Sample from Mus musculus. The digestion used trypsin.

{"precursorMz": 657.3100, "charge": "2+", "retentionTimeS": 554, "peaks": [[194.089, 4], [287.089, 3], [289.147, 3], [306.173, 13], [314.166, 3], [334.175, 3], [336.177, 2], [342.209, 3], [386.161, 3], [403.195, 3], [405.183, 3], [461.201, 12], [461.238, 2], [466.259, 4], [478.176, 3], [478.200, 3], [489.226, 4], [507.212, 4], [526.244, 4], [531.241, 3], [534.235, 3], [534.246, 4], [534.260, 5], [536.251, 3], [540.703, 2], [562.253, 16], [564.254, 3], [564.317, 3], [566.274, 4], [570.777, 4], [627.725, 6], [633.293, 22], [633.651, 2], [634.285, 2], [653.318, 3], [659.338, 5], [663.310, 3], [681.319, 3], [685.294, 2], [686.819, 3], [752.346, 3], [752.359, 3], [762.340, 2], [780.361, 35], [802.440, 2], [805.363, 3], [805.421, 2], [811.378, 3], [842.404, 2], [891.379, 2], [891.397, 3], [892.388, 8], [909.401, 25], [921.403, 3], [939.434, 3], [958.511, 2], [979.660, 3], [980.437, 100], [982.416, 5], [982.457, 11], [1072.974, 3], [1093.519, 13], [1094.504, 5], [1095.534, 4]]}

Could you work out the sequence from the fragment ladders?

Precursor neutral mass is 1312.605 Da (m/z 657.3100, charge state 2+).

y ions read from the C-terminal end; the starting point is water plus a proton (19.018):
y? 461.201: +442.183 = a stretch of undetermined residues
y? 562.253: +101.052 = T
y? 633.293: +71.040 = A
y? 780.361: +147.068 = F
y? 909.401: +129.040 = E
y? 980.437: +71.036 = A
y? 1093.519: +113.082 = L/I
From the last y ion up to MH+: 220.09 = Y with the terminal +57.02

b series (read from the N-terminus; start 1.007, a proton):
b2 334.175: +333.168 = a mass that would fit F + W
b4 534.260: +200.085 = a mass that would fit A + E
b5 681.319: +147.059 = F
b6 752.359: +71.040 = A

What the steps support is (cam)-YLAEFAT[442.183]; they leave the rest open. L stands for leucine or isoleucine, which have the same mass.

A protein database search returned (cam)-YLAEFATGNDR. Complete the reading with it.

GNDR weighs 442.192, for the gap of 442.183.
Calculated mass 1312.605 Da; observed 1312.605 Da.

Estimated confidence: 0.85
Assigned peaks: 334.175 [b2]; 461.201 [y4]; 461.238 [int(LAEF)]; 534.260 [b4]; 562.253 [y5]; 633.293 [y6]; 663.310 [b5-H2O]; 681.319 [b5]; 752.359 [b6]; 762.340 [y7-H2O]; 780.361 [y7]; 891.397 [y8-H2O]; 892.388 [y8-NH3]; 909.401 [y8]; 980.437 [y9]; 1093.519 [y10]